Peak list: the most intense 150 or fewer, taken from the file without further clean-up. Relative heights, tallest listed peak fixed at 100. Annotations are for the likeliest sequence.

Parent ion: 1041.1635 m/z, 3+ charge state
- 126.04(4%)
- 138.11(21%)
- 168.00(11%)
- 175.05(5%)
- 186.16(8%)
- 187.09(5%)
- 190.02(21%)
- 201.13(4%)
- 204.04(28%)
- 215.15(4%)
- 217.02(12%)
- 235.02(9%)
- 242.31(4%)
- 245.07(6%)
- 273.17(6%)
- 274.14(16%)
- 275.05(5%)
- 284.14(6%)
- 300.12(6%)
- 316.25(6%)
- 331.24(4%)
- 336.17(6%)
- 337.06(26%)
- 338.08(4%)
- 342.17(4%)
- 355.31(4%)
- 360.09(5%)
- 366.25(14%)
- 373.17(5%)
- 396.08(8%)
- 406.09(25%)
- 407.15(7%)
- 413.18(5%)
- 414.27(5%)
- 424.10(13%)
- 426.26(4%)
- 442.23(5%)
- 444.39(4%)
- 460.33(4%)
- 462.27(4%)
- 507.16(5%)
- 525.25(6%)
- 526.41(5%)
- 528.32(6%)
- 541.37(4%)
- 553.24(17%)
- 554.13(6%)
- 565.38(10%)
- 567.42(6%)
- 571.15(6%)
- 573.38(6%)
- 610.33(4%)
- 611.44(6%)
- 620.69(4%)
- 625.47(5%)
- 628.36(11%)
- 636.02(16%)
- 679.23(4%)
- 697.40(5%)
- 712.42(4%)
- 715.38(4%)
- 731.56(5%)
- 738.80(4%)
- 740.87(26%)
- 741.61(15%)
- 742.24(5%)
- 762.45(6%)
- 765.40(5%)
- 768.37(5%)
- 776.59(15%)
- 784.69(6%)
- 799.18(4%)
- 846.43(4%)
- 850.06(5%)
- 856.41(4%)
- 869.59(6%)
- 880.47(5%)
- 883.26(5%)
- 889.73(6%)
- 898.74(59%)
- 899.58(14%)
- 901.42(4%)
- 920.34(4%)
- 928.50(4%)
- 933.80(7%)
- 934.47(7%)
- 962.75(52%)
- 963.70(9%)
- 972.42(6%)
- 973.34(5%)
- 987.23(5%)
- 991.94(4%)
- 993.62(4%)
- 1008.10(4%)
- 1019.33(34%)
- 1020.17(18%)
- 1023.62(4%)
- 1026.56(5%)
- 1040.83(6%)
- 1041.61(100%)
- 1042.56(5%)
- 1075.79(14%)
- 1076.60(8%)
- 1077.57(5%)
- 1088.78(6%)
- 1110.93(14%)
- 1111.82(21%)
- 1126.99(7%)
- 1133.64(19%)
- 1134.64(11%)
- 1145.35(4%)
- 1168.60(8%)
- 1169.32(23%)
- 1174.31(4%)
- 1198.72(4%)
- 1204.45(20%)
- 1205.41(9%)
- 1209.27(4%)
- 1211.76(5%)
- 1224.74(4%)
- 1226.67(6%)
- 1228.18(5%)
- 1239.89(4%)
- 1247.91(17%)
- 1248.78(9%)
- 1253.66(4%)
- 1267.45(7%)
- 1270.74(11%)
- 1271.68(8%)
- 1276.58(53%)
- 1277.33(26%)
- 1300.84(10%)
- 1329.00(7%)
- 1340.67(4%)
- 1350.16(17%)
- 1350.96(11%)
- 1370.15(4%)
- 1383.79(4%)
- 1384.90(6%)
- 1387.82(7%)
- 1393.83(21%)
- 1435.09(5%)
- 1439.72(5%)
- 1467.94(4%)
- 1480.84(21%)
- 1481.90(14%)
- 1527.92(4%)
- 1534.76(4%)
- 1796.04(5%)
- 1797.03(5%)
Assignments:
175.05 → y1
462.27 → y4
625.47 → y5
762.45 → y6
1133.64 → y11
1270.74 → y12
1383.79 → y13
1480.84 → y14
740.87 → y14++
776.59 → y15++
850.06 → y16++
1796.04 → y17
898.74 → y17++
934.47 → y18++
1075.79 → y21++
1168.60 → y23++
1204.45 → y24++
1247.91 → y25++
1276.58 → y26++
1350.16 → y27++
190.02 → b1
337.06 → b2
424.10 → b3
571.15 → b4
715.38 → b6
901.42 → b8
972.42 → b9
1198.72 → b11
1023.62 → b20++
245.07 → y2-NH3
444.39 → y4-H2O
1253.66 → y12-NH3
1534.76 → y15-NH3
406.09 → b3-H2O
553.24 → b4-H2O
610.33 → b5-H2O
883.26 → b8-H2O
396.08 → a3
628.36 → b5 or b12++
962.75 → y19++ or y8
1019.33 → y20++ or y9
407.15 → b3-H2O M+1
554.13 → b4-H2O M+1
1134.64 → y11 M+1
1271.68 → y12 M+1
1481.90 → y14 M+1
1797.03 → y17 M+1
Suggested sequence: (ac)-M(ox)M(ox)SFGSADALLGAPFAPLHGGGSLHYSLSR (confident, 99%)
Chemical formula: C138H209N37O42S2; Theoretical neutral mass: 3120.4797 Da; Cleavages seen: 23 of 29; Protein match: Neurofilament heavy polypeptide (Nefh, P19246); Protein positions: 1-30; Observed mass: 3120.469 Da

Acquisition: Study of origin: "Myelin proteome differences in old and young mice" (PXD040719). Organism of origin: Mus musculus. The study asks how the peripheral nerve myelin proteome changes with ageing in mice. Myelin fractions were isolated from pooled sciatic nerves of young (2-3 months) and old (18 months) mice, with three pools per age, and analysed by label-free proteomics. Experimental condition: strain: C57BL/6J; material: sciatic nerve myelin fraction (pooled nerves); extract: myelin isolated by sucrose gradient ultracentrifugation. Digest: trypsin. Tandem mass spectra were obtained on Orbitrap Fusion Lumos by means of HCD fragmentation. The fragment scans are low resolution (about ±0.5 m/z).